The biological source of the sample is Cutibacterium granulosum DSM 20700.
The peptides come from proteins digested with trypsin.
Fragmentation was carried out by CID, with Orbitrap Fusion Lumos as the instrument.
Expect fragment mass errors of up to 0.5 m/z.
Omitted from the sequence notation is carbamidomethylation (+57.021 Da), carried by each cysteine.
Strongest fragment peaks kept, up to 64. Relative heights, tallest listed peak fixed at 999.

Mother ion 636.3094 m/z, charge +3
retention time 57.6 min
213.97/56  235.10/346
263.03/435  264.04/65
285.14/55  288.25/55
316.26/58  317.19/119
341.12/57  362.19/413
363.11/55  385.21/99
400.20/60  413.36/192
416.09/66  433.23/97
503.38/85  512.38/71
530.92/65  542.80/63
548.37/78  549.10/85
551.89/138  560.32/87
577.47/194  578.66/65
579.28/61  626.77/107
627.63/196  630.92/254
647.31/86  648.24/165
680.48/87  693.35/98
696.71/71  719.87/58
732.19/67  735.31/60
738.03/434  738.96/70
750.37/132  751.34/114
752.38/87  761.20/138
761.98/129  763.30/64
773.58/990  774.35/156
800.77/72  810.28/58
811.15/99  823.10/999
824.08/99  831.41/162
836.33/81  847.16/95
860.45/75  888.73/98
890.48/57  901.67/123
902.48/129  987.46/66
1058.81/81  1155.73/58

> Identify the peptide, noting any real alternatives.
DFVADVPVYAHNAAFDR
Assignment confidence: 0.99

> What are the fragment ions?
a2+	235.10
b2+	263.03
b3+	362.19
b3+ iso1	363.11
b8-H2O++	413.36
b4+	433.23
b5+	548.37
y15+++	549.10
y5+	579.28
y11++	630.92
b6+	647.31
y12++	680.48
y6+	693.35
y13++	738.03
y14++	773.58
y15++	823.10
y8+	901.67

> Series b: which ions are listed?
b2, b3, b4, b5 and b6.

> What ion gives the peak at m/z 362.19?
That's b3+ at m/z 362.19, in other words the first 3 residues (DFV), charge 1+.